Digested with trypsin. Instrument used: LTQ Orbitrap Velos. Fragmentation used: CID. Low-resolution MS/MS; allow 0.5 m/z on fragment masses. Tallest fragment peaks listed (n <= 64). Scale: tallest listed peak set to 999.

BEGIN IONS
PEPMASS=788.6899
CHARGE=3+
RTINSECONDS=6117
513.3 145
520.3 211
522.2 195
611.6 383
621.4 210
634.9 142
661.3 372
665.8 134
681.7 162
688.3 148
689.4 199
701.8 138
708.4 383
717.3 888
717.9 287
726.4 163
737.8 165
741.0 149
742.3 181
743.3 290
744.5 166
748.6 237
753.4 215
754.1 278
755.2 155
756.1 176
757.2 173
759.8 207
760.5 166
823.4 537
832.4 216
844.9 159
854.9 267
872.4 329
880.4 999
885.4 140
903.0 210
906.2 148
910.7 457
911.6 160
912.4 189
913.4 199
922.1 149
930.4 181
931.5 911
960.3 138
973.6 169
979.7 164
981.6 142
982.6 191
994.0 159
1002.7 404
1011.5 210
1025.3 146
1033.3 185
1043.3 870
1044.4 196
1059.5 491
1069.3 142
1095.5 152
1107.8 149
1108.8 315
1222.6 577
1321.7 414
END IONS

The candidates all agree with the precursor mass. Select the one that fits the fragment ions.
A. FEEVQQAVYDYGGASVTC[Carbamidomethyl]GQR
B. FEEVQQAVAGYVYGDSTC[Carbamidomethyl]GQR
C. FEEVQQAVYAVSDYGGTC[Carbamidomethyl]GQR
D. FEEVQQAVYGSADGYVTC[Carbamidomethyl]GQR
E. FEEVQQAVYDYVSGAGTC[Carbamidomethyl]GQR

Which one? B, FEEVQQAVAGYVYGDSTC[Carbamidomethyl]GQR.

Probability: 99%
Peak annotations: 880.4 (y8); 931.5 (b8); 717.3 (y13 2+); 1043.3 (y9); 1222.6 (b11); 823.4 (y7); 1059.5 (b10); 1321.7 (b12); 1002.7 (b9 or b18 2+); 611.6 (b11 2+); 708.4 (y6); 661.3 (b12 2+); 872.4 (b16 2+); 1108.8 (y20 2+); 743.3 (b6-H2O or b13 2+); 832.4 (b7); 520.3 (y4); 621.4 (y5); 913.4 (b8-H2O); 1044.4 (y9 13C); 930.4 (y17 2+); 681.7 (y12 2+); 994.0 (b18-H2O 2+); 1095.5 (b20 2+)